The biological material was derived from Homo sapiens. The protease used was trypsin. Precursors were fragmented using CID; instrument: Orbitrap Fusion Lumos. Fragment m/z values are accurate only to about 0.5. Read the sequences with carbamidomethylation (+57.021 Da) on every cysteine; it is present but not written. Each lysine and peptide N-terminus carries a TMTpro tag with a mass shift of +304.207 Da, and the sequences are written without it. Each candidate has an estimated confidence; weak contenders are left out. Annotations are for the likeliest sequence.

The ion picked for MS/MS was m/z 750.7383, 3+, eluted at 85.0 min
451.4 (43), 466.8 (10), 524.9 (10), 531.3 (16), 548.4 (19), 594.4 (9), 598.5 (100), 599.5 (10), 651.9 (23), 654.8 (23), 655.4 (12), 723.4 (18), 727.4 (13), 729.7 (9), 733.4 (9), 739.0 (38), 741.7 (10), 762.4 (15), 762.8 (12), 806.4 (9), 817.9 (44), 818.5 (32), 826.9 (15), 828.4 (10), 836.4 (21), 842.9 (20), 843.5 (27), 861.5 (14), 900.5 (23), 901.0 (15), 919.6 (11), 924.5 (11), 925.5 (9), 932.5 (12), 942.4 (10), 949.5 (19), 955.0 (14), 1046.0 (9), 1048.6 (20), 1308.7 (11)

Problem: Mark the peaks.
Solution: 451.4: y1; 727.4: y3; 828.4: y4; 942.4: y5; 723.4: y9^2+; 806.4: b4; 919.6: b5; 1048.6: b6; 524.9: b6^2+; 1308.7: b8; 654.8: b8^2+; 762.4: b10^2+; 826.9: b11^2+; 900.5: b12^2+; 817.9: b11-H2O^2+; 598.5: y2 or b7^2+

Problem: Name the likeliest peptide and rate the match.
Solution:
1. VCNQIEFLNTEFK (prob. 0.99)